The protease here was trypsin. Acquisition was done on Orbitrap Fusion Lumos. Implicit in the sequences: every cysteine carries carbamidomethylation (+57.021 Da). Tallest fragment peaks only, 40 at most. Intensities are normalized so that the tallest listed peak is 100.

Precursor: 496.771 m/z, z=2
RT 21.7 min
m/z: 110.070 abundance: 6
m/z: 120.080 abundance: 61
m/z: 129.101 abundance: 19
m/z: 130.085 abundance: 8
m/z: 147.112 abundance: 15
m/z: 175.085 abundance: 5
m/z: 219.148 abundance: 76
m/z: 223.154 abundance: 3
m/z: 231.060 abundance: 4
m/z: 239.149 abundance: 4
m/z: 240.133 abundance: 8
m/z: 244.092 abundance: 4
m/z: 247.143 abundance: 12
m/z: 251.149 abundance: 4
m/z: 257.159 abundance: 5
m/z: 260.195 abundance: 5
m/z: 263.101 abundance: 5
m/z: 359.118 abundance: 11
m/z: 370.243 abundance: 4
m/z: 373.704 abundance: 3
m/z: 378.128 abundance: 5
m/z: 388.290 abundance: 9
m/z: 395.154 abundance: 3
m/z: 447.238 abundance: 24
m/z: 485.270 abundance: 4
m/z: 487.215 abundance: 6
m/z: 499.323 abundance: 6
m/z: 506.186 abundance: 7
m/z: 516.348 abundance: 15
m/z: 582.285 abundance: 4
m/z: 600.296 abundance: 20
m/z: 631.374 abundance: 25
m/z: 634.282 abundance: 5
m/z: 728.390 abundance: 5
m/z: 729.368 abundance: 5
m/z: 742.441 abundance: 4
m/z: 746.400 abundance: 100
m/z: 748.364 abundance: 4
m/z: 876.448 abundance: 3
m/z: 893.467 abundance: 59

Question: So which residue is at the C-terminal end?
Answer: Lysine, written K.

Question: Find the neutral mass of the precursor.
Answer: A neutral mass of 991.527 Da follows from (m/z − 1.00728) × 2.

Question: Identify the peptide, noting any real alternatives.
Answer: {"VFDDQKIK": "99%"}

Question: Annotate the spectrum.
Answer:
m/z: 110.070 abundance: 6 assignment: n/a
m/z: 120.080 abundance: 61 assignment: imm. F
m/z: 129.101 abundance: 19 assignment: y1-H2O
m/z: 130.085 abundance: 8 assignment: y1-NH3
m/z: 147.112 abundance: 15 assignment: y1
m/z: 175.085 abundance: 5 assignment: n/a
m/z: 219.148 abundance: 76 assignment: a2
m/z: 223.154 abundance: 3 assignment: n/a
m/z: 231.060 abundance: 4 assignment: DD internal
m/z: 239.149 abundance: 4 assignment: n/a
m/z: 240.133 abundance: 8 assignment: n/a
m/z: 244.092 abundance: 4 assignment: DQ internal
m/z: 247.143 abundance: 12 assignment: b2
m/z: 251.149 abundance: 4 assignment: n/a
m/z: 257.159 abundance: 5 assignment: QK internal
m/z: 260.195 abundance: 5 assignment: y2
m/z: 263.101 abundance: 5 assignment: FD internal
m/z: 359.118 abundance: 11 assignment: DDQ internal
m/z: 370.243 abundance: 4 assignment: QKI internal
m/z: 373.704 abundance: 3 assignment: y6 2+
m/z: 378.128 abundance: 5 assignment: FDD internal
m/z: 388.290 abundance: 9 assignment: y3
m/z: 395.154 abundance: 3 assignment: n/a
m/z: 447.238 abundance: 24 assignment: y7 2+
m/z: 485.270 abundance: 4 assignment: DQKI internal
m/z: 487.215 abundance: 6 assignment: DDQK internal
m/z: 499.323 abundance: 6 assignment: y4-NH3
m/z: 506.186 abundance: 7 assignment: FDDQ internal
m/z: 516.348 abundance: 15 assignment: y4
m/z: 582.285 abundance: 4 assignment: n/a
m/z: 600.296 abundance: 20 assignment: n/a
m/z: 631.374 abundance: 25 assignment: y5
m/z: 634.282 abundance: 5 assignment: n/a
m/z: 728.390 abundance: 5 assignment: y6-H2O
m/z: 729.368 abundance: 5 assignment: y6-NH3
m/z: 742.441 abundance: 4 assignment: n/a
m/z: 746.400 abundance: 100 assignment: y6
m/z: 748.364 abundance: 4 assignment: n/a
m/z: 876.448 abundance: 3 assignment: y7-NH3
m/z: 893.467 abundance: 59 assignment: y7

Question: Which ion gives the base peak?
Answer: The identity of the m/z 746.400 peak is y6: the last 6 residues (DDQKIK), charge 1+.

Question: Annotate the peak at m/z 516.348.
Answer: The peak at m/z 516.348 is y4: the last 4 residues (QKIK), charge 1+.

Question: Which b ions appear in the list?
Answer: b2.

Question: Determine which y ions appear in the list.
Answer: y1, y2, y3, y4, y5, y6 and y7.